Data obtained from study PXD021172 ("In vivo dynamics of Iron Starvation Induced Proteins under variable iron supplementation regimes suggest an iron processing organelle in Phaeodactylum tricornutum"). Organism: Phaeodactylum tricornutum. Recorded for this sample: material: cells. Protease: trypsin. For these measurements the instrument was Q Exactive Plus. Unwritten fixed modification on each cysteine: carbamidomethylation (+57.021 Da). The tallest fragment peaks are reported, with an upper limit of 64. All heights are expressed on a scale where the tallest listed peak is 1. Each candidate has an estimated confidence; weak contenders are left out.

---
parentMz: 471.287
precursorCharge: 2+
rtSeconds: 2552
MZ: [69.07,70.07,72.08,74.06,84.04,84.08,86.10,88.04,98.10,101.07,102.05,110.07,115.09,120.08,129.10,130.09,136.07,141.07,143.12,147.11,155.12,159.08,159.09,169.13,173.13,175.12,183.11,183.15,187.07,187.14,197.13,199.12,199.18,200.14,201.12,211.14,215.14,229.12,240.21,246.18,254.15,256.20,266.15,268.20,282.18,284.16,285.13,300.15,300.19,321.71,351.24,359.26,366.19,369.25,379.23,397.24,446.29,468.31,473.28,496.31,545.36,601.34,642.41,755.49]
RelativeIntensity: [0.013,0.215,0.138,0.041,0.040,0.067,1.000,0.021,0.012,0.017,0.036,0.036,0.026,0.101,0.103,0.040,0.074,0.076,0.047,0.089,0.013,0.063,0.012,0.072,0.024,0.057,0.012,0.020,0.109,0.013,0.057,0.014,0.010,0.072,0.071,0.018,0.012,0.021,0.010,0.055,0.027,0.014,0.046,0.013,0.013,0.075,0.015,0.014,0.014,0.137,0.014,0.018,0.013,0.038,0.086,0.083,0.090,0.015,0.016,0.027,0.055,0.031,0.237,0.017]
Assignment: ADLPVSIVK
Confidence: 99%
Modified residues: none; Elemental formula: C43H76N10O13; Monoisotopic mass: 940.5593 Da; Explained intensity: 76%; Bond coverage: 7 of 8; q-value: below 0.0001; From protein: Gelsolin-like domain-containing protein (PTTT1_LOCUS46914, A0A8J9TCT6); Organism: Phaeodactylum tricornutum; Observed mass: 940.559 Da
Ions assigned: y1 at 147.11; y2 at 246.18; y3 at 359.26; y4 at 446.29; y5 at 545.36; y6 at 642.41; y6++ at 321.71; y7 at 755.49; b2 at 187.07; b3 at 300.15; y1-H2O at 129.10; y1-NH3 at 130.09; y4-NH3++ at 215.14; y7-H2O++ at 369.25; a2 at 159.08; int(PV-CO) at 169.13; int(SI-CO) at 173.13; int(SI-H2O) at 183.11; int(LP-CO) at 183.15; int(PV) at 197.13; int(SI) at 201.12; int(LP) at 211.14; int(DL) at 229.12; int(PVS-H2O) at 266.15; int(VSI-H2O) at 282.18; int(PVS) at 284.16; int(VSI) at 300.19; int(LPVS) at 397.24; int(PVSIV) at 496.31; imm. P at 70.07; imm. V at 72.08; imm. K-NH3 at 84.08; imm. L/I at 86.10; imm. D at 88.04